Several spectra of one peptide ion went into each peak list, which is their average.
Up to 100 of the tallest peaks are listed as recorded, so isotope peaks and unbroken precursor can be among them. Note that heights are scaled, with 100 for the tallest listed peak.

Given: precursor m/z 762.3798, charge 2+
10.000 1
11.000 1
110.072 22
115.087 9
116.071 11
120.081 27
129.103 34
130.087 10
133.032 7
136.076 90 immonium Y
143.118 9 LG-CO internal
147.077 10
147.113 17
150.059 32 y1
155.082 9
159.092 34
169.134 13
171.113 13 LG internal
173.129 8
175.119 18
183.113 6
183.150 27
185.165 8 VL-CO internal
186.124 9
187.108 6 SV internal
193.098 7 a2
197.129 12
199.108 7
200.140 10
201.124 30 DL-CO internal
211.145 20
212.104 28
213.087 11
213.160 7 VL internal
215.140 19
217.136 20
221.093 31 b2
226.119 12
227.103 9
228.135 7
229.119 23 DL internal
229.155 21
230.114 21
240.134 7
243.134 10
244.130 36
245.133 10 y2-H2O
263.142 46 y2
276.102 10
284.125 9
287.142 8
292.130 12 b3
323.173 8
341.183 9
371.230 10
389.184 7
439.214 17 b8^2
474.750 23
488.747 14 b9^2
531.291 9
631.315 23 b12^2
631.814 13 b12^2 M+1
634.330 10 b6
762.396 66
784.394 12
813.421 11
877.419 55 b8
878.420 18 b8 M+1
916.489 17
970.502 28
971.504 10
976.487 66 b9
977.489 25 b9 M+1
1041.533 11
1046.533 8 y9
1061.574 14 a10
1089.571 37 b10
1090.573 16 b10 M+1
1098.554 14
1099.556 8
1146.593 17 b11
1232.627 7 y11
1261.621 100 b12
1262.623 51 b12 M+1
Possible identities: {"YGASVRQDVLGDLM": "confident"}
Modified residues: none
Monoisotopic mass: 1522.7450 Da
Bonds covered: 10 of 13
Protein: Trigger factor (tig, P0A850)
Protein positions: 58-71

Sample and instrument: The sample derives from Escherichia coli. Precursors were fragmented using HCD.